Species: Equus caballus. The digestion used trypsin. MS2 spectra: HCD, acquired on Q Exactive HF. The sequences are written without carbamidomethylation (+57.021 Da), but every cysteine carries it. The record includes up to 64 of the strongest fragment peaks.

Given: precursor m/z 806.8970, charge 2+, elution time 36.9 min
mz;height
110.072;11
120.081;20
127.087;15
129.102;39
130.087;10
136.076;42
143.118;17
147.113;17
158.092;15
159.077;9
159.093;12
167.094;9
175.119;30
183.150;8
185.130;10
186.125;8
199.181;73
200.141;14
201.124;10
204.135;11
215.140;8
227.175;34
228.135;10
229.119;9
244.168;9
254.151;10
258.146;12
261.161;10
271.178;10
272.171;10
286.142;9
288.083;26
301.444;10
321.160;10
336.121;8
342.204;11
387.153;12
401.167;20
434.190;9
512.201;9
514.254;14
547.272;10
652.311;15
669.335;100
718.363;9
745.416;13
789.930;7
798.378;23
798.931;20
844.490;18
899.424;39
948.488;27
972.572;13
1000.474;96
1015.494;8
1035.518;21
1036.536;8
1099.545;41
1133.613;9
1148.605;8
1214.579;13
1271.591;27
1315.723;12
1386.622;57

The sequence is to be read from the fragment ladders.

The precursor m/z of 806.8970 at charge 2+ translates to a neutral mass of 1611.779 Da.

y-ion series, C-terminus onward, starting at 19.018 (water plus a proton):
y1 175.119: +156.101 = R
y(n) 669.335: +494.216 = a gap that this step does not resolve
y(n) 798.378: +129.043 = E
y(n) 899.424: +101.046 = T
y(n) 1000.474: +101.050 = T
y(n) 1099.545: +99.071 = V
y(n) 1214.579: +115.034 = D
y(n) 1271.591: +57.012 = G
y(n) 1386.622: +115.031 = D
Remainder from the last y ion to MH+: 226.16 = a gap consistent with L/I + L/I

b series read N-terminus first; origin at a proton (1.007):
b2 227.175: +226.168 = a gap consistent with L/I + L/I
b3 342.204: +115.029 = D
b5 514.254: +172.050 = a gap that may be D + G (this step gives no order)

These steps get as far as [226.168 Da]DGDVTTE[494.216 Da]R, leaving the gaps open.

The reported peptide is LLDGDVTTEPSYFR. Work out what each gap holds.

LL accounts for the 226.168 gap (calc. 226.168).
PSYF accounts for the 494.216 gap (calc. 494.217).
The whole peptide comes to 1611.778 Da, against 1611.779 measured.

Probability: 99%
Peak identities: 669.335 [y5], 1000.474 [y8], 199.181 [a2], 1386.622 [y12], 136.076 [Imm-Y], 1099.545 [y9], 899.424 [y7], 227.175 [b2], 175.119 [y1], 1271.591 [y11], 288.083 [int. DGD], 798.378 [y6], 120.081 [Imm-F], 401.167 [int. LDGD], 158.092 [y1-NH3], 652.311 [y5-NH3], 514.254 [b5], 1214.579 [y10], 387.153 [int. DGDV], 342.204 [b3], 201.124 [int. VT], 229.119 [int. LD], 286.142 [int. LDG]